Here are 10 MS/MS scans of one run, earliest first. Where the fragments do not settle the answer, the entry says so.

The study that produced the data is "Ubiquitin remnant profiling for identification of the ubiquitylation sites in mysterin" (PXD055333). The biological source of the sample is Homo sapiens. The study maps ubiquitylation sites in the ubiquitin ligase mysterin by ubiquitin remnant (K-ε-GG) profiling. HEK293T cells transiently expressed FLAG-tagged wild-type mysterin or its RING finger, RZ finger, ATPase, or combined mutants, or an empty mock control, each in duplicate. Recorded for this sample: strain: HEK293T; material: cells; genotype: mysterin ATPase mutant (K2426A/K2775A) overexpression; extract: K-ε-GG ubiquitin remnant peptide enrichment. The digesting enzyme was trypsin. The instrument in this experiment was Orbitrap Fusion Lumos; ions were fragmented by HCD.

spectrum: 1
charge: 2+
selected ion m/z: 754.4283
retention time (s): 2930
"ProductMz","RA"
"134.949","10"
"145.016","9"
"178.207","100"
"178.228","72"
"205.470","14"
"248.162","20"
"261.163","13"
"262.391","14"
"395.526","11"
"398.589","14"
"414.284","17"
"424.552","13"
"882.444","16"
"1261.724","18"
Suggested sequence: K(gg)AALKTASDFITK [doubtful, 30%]; KAALK(gg)TASDFITK [doubtful, 30%]; another sequence or form [tentative, 40%]
The fragments leave the site open.
Observed mass: 1506.842 Da
Assigned peaks (top candidate): y(2) at 248.16; y(8) at 882.44

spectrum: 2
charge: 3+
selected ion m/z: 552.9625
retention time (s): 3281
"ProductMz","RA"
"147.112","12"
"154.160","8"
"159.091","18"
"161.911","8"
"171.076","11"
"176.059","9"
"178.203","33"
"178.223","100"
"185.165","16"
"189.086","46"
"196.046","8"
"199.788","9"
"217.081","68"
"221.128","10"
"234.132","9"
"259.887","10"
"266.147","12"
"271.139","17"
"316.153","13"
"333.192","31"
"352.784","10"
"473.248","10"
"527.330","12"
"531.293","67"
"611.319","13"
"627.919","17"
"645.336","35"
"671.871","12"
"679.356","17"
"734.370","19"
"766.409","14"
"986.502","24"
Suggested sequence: SEVIK(gg)NNLNPTWK [confident, 99%]
Chemical formula: C73H117N21O23
Protein: Copine-1 (CPNE1, Q99829)
Observed mass: 1655.866 Da
Assigned peaks: y(1) at 147.11; imm. W at 159.09; a(2) at 189.09; b(2) at 217.08; y(4)++ at 266.15; b(3) at 316.15; y(2) at 333.19; y(4) at 531.29; y(5) at 645.34; y(8) at 986.50

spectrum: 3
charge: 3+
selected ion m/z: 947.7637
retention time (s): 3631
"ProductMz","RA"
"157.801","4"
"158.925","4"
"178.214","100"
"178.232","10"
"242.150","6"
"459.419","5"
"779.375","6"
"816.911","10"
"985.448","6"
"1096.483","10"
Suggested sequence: GLAAEDSGGDSK(gg)DLSEVSETTESTDVK [tentative, 60%]; another sequence or form [tentative, 40%]
Observed mass: 2840.269 Da
Assigned peaks: b(3) at 242.15; y(7) at 779.38; y(10) at 1096.48

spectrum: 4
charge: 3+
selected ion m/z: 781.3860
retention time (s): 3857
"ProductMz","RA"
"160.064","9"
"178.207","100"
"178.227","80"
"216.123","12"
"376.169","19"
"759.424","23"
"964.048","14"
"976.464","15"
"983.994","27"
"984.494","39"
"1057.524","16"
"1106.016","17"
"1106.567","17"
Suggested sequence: MPFPVNHGASSEDTLLK(gg)DAAK [tentative, 55%]; MPFPVNHGASSEDTLLKDAAK(gg) [doubtful, 5%]; another sequence or form [tentative, 40%]
The fragments leave the site open.
Observed mass: 2341.136 Da
Assigned peaks (top candidate): b(3) at 376.17; y(6) at 759.42; y(18)++ at 983.99; y(18)++ 13C at 984.49; y(19)++ at 1057.52

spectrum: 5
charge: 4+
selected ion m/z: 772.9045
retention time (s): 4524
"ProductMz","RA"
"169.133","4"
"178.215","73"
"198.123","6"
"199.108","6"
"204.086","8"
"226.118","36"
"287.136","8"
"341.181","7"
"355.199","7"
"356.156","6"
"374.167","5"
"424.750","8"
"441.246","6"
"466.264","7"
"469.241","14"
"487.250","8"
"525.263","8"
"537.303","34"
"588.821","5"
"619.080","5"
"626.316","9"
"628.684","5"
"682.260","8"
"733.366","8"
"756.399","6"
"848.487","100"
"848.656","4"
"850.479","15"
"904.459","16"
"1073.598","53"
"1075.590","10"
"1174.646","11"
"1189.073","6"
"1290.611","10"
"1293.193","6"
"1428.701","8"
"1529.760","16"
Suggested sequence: GTQSLPTASASK(gg)FPSSGPVTPQPTALTFAK [fairly confident, 90%]
Chemical formula: C137H218N36O45
Protein: Lipid droplet-regulating VLDL assembly factor AUP1 (AUP1, Q9Y679)
Observed mass: 3087.589 Da
Assigned peaks: int. PQ-CO at 198.12; int. PT at 199.11; int. PQ at 226.12; b(3) at 287.14; int. SGPV at 341.18; int. GPVT at 355.20; b(4)-H2O at 356.16; b(4) at 374.17; y(8)++ at 424.75; y(4) at 466.26; b(5)-H2O at 469.24; b(5) at 487.25; int. PSSGPV at 525.26; y(10)++ at 537.30; y(8) at 848.49; y(10) at 1073.60; y(11) at 1174.65

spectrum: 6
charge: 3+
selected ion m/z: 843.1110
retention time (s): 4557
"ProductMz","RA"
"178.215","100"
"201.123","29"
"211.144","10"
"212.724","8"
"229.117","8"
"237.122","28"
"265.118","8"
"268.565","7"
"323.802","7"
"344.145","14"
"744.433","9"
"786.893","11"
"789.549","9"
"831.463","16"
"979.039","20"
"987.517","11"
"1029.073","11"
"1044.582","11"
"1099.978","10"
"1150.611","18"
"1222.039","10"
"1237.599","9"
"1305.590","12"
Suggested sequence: DLDEVLQTHSVFVNVSK(gg)GQVAK [fairly confident, 90%]
Chemical formula: C110H179N31O37
Protein: Ribosome maturation protein SBDS (SBDS, Q9Y3A5)
Observed mass: 2526.311 Da
Assigned peaks: a(2) at 201.12; b(2) at 229.12; b(3) at 344.15; y(6) at 744.43; y(7) at 831.46; y(9) at 1044.58; b(11) at 1237.60

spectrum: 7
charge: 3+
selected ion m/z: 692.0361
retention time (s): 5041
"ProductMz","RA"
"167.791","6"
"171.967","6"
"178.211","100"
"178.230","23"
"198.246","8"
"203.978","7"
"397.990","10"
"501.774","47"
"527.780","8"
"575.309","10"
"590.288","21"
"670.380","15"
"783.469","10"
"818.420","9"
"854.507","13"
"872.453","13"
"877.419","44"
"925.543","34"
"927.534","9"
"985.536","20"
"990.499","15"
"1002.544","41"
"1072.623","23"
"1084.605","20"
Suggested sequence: SSAGLDK(gg)VIVLWTANTER [fairly confident, 90%]
Chemical formula: C90H148N26O30
Protein: Inositol-3-phosphate synthase 1 (ISYNA1, Q9NPH2)
Observed mass: 2073.086 Da
Assigned peaks: y(5) at 590.29; b(8) at 872.45; y(7) at 877.42; b(9) at 985.54; y(8) at 990.50; b(10) at 1084.61

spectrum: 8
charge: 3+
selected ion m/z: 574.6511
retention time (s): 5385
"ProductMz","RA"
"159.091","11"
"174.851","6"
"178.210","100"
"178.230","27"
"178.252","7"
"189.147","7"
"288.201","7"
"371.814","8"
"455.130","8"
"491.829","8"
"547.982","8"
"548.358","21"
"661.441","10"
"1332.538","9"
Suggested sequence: K(gg)VGYTPDWIFLLR [fairly confident, 90%]
Chemical formula: C83H124N20O20
Observed mass: 1720.931 Da
Assigned peaks: imm. W at 159.09; y(2) at 288.20; y(4) at 548.36; y(5) at 661.44

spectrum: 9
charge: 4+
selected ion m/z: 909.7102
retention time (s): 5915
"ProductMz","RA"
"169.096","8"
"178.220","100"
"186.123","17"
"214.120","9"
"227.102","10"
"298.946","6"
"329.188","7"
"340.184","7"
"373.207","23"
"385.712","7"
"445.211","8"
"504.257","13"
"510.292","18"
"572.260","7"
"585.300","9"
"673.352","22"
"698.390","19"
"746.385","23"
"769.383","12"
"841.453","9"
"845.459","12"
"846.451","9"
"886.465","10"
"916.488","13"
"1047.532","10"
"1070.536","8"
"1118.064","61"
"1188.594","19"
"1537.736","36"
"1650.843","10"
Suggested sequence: NVPEIAVYPAFEAPPQYVLPTYEMAVK(gg)MPEK [fairly confident, 90%]
Chemical formula: C169H255N37O48S2
Protein: Lysosomal-associated transmembrane protein 4A (LAPTM4A, Q15012)
Observed mass: 3634.812 Da
Assigned peaks: int. PA at 169.10; a(2) at 186.12; b(2) at 214.12; int. PE at 227.10; int. PEI at 340.18; y(3) at 373.21; int. PAFE at 445.21; y(4) at 504.26; int. PEIAV at 510.29; int. PPQYV at 585.30; int. PEIAVY at 673.35; int. PPQYVL at 698.39; y(5) at 746.39; y(12)++ at 769.38; y(6) at 845.46; b(8) at 886.47; y(7) at 916.49; y(8) at 1047.53; y(18)++ at 1118.06; y(12) at 1537.74; y(13) at 1650.84

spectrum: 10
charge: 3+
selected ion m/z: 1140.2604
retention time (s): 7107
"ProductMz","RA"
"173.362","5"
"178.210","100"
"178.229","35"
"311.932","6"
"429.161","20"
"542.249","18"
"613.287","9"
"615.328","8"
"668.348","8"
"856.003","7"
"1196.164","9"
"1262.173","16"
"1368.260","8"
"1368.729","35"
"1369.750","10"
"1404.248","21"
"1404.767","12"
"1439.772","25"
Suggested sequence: (ac)-AEEGIAAGGVMDVNTALQEVLK(gg)TALIHDGLAR [tentative, 60%]; another sequence or form [tentative, 40%]
Observed mass: 3417.759 Da
Assigned peaks: b(4) at 429.16; b(5) at 542.25; b(6) at 613.29; y(6) at 668.35; y(21)++ at 1196.16; y(25)++ at 1368.26